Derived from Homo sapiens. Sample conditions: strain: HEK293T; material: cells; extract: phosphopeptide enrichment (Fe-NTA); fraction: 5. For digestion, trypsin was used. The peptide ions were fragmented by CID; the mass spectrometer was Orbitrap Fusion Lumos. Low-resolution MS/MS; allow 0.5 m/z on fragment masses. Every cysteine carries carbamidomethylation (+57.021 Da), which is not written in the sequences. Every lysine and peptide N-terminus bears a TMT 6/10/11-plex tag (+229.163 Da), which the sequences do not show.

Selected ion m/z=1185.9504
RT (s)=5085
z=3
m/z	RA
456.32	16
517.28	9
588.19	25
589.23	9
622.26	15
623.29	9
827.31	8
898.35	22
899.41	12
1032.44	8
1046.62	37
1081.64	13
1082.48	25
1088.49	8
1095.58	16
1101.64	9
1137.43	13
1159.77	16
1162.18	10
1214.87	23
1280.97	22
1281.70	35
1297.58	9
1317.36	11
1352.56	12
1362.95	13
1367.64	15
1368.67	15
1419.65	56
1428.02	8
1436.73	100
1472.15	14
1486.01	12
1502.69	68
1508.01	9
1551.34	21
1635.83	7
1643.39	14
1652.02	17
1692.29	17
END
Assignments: y_4 (456.32); y_9 (1032.44); y_19²⁺ (1046.62); y_20²⁺ +P (1095.58); y_28²⁺ (1436.73); b_3 +ESA (517.28); b_4 +A (588.19); b_7 +PAA (827.31); b_8 +A (898.35); b_13 (1367.64); y_6-H3PO4 (622.26); y_21-H3PO4²⁺ (1081.64); y_24²⁺ or y_25-H3PO4²⁺ (1280.97); b_4 isotope (589.23); b_8 isotope (899.41); b_13 isotope (1368.67)
Candidate peptides: {"ESAAPAAAPTAEAPPPSVVTRPEPQALPS[+79.9663]PAIR": "fairly confident"}
Elemental formula: C151[13C]4H253N41[15N]O51P
Precursor mass error: -1.2 ppm
Taxon: Homo sapiens
Neutral mass: 3554.829 Da